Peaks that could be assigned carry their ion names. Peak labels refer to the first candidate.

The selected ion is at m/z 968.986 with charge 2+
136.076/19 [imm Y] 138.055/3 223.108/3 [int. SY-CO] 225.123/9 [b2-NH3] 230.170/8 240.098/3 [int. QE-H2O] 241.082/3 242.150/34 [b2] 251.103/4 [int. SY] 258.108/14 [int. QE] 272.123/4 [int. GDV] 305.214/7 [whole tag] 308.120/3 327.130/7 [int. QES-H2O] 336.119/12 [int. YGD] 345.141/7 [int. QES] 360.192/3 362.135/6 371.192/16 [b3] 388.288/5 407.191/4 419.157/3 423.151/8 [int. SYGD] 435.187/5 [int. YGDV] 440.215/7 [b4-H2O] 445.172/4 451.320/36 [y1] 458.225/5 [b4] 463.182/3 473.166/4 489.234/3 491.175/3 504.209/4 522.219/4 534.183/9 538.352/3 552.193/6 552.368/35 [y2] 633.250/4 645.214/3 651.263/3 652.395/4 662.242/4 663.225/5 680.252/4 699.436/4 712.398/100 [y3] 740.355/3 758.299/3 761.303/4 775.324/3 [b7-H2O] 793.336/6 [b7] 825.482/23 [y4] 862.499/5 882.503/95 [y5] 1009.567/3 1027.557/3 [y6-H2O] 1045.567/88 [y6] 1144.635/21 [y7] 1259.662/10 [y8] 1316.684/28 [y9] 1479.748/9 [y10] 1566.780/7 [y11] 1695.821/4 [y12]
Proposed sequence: IQESYGDVYGIC(cam)TK(tmtpro)
Probability: 0.99
Explained intensity: 83%
Backbone bonds with an ion: 12 of 13
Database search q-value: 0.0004
Observed mass: 1935.957 Da
Order not shown by the fragments: I1-Q2

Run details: Origin (species): Rattus norvegicus. The sample: material: hippocampus; time: young adult (8 weeks old at start); tmt mix: ethanol gavage and water gavage rats; fraction: 16. The protein sample was treated with trypsin for digestion. The data come from Q Exactive HF.